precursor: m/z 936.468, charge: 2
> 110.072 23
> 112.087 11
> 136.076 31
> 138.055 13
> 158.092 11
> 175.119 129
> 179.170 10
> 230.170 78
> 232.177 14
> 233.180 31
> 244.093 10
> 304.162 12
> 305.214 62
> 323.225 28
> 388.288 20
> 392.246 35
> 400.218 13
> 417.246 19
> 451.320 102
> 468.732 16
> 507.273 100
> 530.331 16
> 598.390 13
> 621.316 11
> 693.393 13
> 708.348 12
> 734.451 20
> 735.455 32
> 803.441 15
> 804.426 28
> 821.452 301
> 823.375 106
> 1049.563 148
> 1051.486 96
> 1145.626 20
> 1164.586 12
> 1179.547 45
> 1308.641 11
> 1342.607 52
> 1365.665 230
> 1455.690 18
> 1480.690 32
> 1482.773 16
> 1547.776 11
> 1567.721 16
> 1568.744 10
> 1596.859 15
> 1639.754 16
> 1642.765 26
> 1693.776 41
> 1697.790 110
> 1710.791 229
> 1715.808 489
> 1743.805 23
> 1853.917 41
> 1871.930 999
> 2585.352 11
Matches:
1. [TMTpro]-SDGGSDIDQYILER	very high
Elemental formula: C73[13C]7H127N19[15N]2O30; Calculated mass: 1870.9233 Da; Cleavages seen: 12 of 13; Protein match: Titin (TTN, A0A9F5I8Y1); Position in protein: 27470-27483; Neutral mass: 1870.921 Da; Stretches of unproven order: I7-D8
Peak labels:
m/z 1871.930: p
m/z 821.452: y6
m/z 1365.665: y12
m/z 1049.563: y8
m/z 175.119: y1
m/z 823.375: b6
m/z 507.273: b2
m/z 1051.486: b8
m/z 305.214: intact tag
m/z 1342.607: b10
m/z 1179.547: b9
m/z 392.246: b1
m/z 1480.690: y13
m/z 136.076: Y immonium
m/z 804.426: y6-NH3
m/z 417.246: y3
m/z 1455.690: b11
m/z 530.331: y4
m/z 803.441: y6-H2O
m/z 400.218: y3-NH3
m/z 693.393: y5
m/z 708.348: b5
m/z 304.162: y2
m/z 1164.586: y9
m/z 1308.641: y11
m/z 158.092: y1-NH3
m/z 112.087: R-NH3 immonium
m/z 621.316: b4

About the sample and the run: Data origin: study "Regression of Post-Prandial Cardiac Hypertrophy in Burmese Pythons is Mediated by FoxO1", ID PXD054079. Species of origin: Python bivittatus. enzyme=trypsin. Instrument for these spectra: Q Exactive HF-X. Fragment peaks have been charge-reduced to 1+ wherever their charge could be determined.